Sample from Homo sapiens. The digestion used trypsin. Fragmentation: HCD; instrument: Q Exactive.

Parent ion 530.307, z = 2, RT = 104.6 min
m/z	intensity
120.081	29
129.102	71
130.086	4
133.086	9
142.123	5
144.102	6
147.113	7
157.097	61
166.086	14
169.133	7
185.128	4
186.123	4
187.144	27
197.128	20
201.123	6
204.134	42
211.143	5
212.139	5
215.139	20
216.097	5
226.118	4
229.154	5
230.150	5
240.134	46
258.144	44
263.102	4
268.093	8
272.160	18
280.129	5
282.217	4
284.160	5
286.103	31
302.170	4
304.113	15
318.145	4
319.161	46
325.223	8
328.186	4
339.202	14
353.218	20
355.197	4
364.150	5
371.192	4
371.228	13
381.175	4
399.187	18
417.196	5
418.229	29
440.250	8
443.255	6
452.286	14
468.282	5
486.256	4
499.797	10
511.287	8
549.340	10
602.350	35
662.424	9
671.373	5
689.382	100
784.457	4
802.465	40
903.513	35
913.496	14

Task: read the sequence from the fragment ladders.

In neutral form, the 2+ precursor at m/z 530.307 has a mass of 1058.599 Da.

y ions, from the C-terminus, starting at water plus a proton (19.018):
y1 147.113: +128.095 = K
y2 204.134: +57.021 = G
y3 319.161: +115.027 = D
y4 418.229: +99.068 = V
y6 602.350: +184.121 = a gap (could be A + L/I, in either order)
y7 689.382: +87.032 = S
y8 802.465: +113.083 = L/I
y9 903.513: +101.048 = T
Between the last y ion and the whole peptide (MH+): 156.09 = a gap (could be R, or G + V, in either order)

From a start of one proton (1.007), the b ions read from the N-terminal end:
b(n) 157.097: +156.090 = a gap (could be R, or G + V, in either order)
b(n) 258.144: +101.047 = T
b(n) 371.228: +113.084 = L/I
b(n) 913.496: +542.268 = a stretch of undetermined residues
Gap between the last b ion and the whole peptide (MH+, less water): 128.10 = K

These singly charged ions give only part of the sequence: [156.090 Da]TLS[184.121 Da]VDGK. L = Leu or Ile.

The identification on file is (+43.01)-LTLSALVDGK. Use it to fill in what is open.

156.090: (+43.01)-L, 156.090 by calculation
184.121: AL, 184.121 by calculation
Total: 1058.597 Da calculated, 1058.599 Da from the precursor.

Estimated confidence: 0.90
Peaks accounted for:
m/z 129.102: a(1)
m/z 130.086: y(1)-NH3
m/z 147.113: y(1)
m/z 157.097: b(1)
m/z 185.128: int. AL
m/z 186.123: y(2)-H2O
m/z 187.144: int. TL-CO
m/z 197.128: int. TL-H2O
m/z 201.123: int. LS
m/z 204.134: y(2)
m/z 215.139: int. TL
m/z 230.150: a(2)
m/z 240.134: b(2)-H2O
m/z 258.144: b(2)
m/z 272.160: int. LSA
m/z 284.160: int. TLS-H2O
m/z 302.170: int. TLS
m/z 319.161: y(3)
m/z 328.186: int. LVD
m/z 353.218: b(3)-H2O
m/z 371.228: b(3)
m/z 418.229: y(4)
m/z 440.250: b(4)-H2O
m/z 443.255: y(9)-H2O++
m/z 511.287: b(5)-H2O
m/z 602.350: y(6)
m/z 671.373: y(7)-H2O
m/z 689.382: y(7)
m/z 784.457: y(8)-H2O
m/z 802.465: y(8)
m/z 903.513: y(9)
m/z 913.496: b(9)